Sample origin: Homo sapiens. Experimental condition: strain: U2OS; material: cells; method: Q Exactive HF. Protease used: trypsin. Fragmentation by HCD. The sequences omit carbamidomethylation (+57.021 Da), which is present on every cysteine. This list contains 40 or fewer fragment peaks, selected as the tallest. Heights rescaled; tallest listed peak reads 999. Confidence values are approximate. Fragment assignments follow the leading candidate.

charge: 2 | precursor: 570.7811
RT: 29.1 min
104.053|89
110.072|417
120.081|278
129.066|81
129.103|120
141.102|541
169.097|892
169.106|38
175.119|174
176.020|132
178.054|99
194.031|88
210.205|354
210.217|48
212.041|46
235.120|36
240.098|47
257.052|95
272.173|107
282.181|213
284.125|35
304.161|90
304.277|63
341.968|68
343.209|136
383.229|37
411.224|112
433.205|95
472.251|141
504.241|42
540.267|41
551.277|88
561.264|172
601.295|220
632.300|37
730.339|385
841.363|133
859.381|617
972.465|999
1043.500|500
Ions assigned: 175.119 -> y1; 272.173 -> y2; 343.209 -> y3; 472.251 -> y4; 601.295 -> y5; 730.339 -> y6; 859.381 -> y7; 972.465 -> y8; 1043.500 -> y9; 169.097 -> b2; 282.181 -> b3; 411.224 -> b4; 540.267 -> b5; 841.363 -> y7-H2O; 141.102 -> a2; 383.229 -> a4
Candidate: PALEEEEAPR
Confidence: 0.99
Next best: none in contention
Elemental formula: C48H77N13O19; Monoisotopic mass: 1139.5459 Da; Bond coverage: 9 of 9; Protein: FLYWCH-type zinc finger-containing protein 1 (FLYWCH1, Q4VC44); Organism: Homo sapiens